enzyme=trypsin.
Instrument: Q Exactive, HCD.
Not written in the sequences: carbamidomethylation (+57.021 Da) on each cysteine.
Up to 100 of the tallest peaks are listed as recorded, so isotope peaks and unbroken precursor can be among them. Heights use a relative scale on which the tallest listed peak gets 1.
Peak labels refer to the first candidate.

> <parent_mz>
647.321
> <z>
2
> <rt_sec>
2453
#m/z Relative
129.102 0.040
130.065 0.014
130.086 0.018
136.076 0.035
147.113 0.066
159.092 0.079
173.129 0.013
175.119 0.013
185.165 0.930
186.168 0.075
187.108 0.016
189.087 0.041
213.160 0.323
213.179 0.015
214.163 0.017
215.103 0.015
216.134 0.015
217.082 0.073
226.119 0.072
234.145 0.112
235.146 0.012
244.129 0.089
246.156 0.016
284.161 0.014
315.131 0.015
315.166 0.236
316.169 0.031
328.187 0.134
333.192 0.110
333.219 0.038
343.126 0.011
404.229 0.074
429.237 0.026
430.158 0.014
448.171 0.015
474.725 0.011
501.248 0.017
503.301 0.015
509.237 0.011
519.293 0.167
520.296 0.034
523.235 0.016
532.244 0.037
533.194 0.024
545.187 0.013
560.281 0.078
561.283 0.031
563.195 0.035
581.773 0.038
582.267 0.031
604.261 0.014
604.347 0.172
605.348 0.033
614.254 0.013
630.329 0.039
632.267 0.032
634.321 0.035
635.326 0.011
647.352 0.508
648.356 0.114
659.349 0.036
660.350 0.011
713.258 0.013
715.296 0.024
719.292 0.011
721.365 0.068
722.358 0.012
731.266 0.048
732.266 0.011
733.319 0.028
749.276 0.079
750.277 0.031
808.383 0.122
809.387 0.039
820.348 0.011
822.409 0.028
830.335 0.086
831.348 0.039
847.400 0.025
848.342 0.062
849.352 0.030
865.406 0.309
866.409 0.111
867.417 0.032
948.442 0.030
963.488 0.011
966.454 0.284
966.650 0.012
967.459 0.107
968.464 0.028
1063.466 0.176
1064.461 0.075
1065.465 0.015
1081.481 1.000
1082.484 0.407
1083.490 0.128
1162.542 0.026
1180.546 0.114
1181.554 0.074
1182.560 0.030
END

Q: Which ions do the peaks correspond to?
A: 147.113 y1; 234.145 y2; 519.293 y4; 634.321 y5; 808.383 y7; 865.406 y8; 966.454 y9; 1081.481 y10; 1180.546 y11; 213.160 b2; 328.187 b3; 429.237 b4; 129.102 y1-H2O; 130.086 y1-NH3; 216.134 y2-H2O; 847.400 y8-H2O; 948.442 y9-H2O; 474.725 y9-H2O++; 1063.466 y10-H2O; 532.244 y10-H2O++; 1162.542 y11-H2O; 581.773 y11-H2O++; 582.267 y11-NH3++; 185.165 a2; 187.108 internal VS; 189.087 internal DT-CO; 215.103 internal VD; 217.082 internal DT; 159.092 W immonium; 186.168 a2 isotope; 214.163 b2 isotope; 235.146 y2 isotope; 520.296 y4 isotope; 635.326 y5 isotope; 809.387 y7 isotope; 866.409 y8 isotope; 867.417 y8 2nd isotope; 967.459 y9 isotope; 968.464 y9 2nd isotope; 1064.461 y10-H2O isotope; 1065.465 y10-H2O 2nd isotope; 1082.484 y10 isotope; 1083.490 y10 2nd isotope; 1181.554 y11 isotope; 1182.560 y11 2nd isotope

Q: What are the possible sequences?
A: IVDTGSSDWVSK - near certain